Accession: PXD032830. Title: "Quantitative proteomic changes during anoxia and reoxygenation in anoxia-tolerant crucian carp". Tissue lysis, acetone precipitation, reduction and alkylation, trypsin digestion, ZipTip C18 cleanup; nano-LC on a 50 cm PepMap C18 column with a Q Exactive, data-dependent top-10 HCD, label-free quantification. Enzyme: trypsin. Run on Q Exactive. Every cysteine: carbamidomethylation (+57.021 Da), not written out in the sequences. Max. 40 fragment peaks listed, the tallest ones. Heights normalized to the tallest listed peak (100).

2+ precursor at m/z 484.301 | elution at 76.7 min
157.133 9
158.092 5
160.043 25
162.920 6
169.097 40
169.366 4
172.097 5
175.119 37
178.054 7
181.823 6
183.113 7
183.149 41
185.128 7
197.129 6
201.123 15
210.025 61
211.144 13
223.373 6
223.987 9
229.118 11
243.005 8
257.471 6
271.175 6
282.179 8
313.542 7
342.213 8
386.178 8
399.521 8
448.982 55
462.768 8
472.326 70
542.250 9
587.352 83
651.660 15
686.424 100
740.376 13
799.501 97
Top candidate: APLVDIALR (0.99)
Mods: none
Elemental formula: C44H78N12O12
Backbone bonds with an ion: 5 of 8
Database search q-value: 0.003
Measured neutral mass: 966.587 Da
Peaks accounted for: y1 = 175.119 | y4 = 472.326 | y5 = 587.352 | y6 = 686.424 | y7 = 799.501 | b2 = 169.097 | b3 = 282.179 | y1-NH3 = 158.092 | y2-NH3 = 271.175 | y3-NH3 = 342.213 | int. IA-CO = 157.133 | int. PL-CO = 183.149 | int. IA = 185.128 | int. DI-CO = 201.123 | int. PL = 211.144 | int. DI = 229.118